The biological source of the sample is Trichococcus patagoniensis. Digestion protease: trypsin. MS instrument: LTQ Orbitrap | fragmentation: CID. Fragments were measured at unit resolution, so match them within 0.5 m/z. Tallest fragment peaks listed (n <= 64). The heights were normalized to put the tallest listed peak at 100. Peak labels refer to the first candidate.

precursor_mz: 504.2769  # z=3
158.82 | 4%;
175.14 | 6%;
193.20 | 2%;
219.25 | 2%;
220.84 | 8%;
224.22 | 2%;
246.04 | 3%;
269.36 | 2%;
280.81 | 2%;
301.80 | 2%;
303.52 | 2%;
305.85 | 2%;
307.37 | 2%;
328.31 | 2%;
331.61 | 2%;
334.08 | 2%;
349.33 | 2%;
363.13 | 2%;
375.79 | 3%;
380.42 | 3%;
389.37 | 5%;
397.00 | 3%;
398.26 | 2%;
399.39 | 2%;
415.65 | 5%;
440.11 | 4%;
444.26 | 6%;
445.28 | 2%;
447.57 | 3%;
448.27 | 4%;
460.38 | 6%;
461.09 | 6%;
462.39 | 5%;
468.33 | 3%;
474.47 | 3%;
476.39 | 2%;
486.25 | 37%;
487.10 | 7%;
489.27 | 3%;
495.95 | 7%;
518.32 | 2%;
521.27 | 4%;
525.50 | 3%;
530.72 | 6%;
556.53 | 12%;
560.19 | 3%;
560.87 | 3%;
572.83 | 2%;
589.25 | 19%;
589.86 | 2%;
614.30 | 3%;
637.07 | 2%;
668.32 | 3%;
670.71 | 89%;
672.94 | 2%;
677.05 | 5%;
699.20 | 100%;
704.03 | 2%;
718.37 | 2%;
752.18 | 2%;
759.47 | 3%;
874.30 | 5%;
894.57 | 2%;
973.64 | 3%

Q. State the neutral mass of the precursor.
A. The neutral mass is 1509.809 Da, from (m/z − 1.00728) × 3.

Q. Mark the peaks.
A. 460.38 y4, 759.47 y6 +WL, 380.42 y6^2+, 973.64 y8 +VD, 560.87 y9^2+ +F, 589.25 y10^2+ +G, 670.71 y11^2+ +Y, 699.20 y12^2+ +G, 556.53 y5-NH3

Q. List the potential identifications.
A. IGYGFVDWLQKGK
Est. probability: 99%